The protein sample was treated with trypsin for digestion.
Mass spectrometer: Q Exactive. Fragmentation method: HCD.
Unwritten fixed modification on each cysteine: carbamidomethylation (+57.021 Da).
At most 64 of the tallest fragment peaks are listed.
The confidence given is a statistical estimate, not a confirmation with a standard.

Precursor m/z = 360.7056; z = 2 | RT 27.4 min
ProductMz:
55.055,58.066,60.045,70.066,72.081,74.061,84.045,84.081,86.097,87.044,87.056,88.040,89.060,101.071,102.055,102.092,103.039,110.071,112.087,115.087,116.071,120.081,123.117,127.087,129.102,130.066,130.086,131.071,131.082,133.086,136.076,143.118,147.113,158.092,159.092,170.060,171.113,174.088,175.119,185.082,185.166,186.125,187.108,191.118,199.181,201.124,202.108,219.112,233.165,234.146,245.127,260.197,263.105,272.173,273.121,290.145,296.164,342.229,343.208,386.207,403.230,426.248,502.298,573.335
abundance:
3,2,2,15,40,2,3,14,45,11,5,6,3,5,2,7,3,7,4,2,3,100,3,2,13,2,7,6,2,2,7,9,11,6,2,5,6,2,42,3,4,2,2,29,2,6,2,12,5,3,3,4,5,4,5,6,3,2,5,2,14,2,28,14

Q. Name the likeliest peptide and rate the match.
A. FALAGNK (0.90)

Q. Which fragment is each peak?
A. [(84.081, "K-17 immonium"), (86.097, "L/I immonium"), (87.056, "N immonium"), (120.081, "F immonium"), (129.102, "y1-18"), (130.086, "y1-17"), (147.113, "y1"), (191.118, "a2"), (219.112, "b2"), (403.230, "b4"), (502.298, "y5"), (573.335, "y6")]

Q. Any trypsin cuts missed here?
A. The peptide contains none.

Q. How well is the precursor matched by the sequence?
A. Calc. m/z 360.7056, error 0.0 ppm.

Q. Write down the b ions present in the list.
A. b2 and b4.

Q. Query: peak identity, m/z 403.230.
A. The peak at m/z 403.230 is assigned to b4, which represents the first 4 residues (FALA), charge 1+.